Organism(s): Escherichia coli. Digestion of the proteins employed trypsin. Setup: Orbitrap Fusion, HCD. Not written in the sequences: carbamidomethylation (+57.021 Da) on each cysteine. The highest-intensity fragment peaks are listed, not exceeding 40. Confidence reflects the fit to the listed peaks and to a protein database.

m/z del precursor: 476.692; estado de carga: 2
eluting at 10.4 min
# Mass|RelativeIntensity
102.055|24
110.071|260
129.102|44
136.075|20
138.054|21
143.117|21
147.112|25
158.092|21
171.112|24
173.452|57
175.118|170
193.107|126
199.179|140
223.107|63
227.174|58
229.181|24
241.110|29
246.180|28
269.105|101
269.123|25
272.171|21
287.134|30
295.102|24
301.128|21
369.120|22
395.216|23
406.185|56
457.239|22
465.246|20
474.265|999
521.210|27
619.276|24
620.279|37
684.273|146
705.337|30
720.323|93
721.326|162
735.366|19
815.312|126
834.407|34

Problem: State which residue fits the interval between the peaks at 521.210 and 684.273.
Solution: The gap amounts to 163.063; the matching residue is tyrosine (Y) at residue mass 163.063.

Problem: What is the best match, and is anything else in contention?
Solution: HMYDCAR
How sure: secure

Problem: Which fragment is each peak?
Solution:
110.071: Imm-H
136.075: Imm-Y
158.092: y1-17
175.118: y1
241.110: a2
269.105: b2
406.185: y3
521.210: y4
684.273: y5
815.312: y6